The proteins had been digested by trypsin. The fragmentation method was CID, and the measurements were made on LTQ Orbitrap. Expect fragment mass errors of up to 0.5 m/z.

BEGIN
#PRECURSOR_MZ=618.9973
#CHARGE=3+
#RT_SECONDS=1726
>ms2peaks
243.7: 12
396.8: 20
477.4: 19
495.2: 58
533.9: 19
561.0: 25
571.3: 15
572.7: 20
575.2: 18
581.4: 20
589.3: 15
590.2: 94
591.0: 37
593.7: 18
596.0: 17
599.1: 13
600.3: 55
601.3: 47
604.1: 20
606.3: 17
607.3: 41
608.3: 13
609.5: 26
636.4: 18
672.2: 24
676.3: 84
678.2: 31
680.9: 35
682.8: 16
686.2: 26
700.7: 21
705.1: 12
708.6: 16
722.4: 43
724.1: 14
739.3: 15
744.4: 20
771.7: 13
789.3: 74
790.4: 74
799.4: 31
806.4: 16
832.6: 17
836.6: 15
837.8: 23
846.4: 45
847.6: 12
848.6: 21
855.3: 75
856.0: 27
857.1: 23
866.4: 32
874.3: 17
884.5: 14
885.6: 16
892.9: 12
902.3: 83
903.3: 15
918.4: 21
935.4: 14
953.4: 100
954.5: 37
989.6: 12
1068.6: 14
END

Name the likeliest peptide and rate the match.
QRYLDLISNKESFNK
Match probability: 0.99

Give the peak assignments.
477.4 = y8^2+, 495.2 = y4, 533.9 = y9^2+, 590.2 = y10^2+, 607.3 = b10-H2O^2+ or y5-NH3, 676.3 = b5, 680.9 = b11^2+, 789.3 = b6, 855.3 = b14^2+, 866.4 = y7, 953.4 = y8, 954.5 = y8 isotope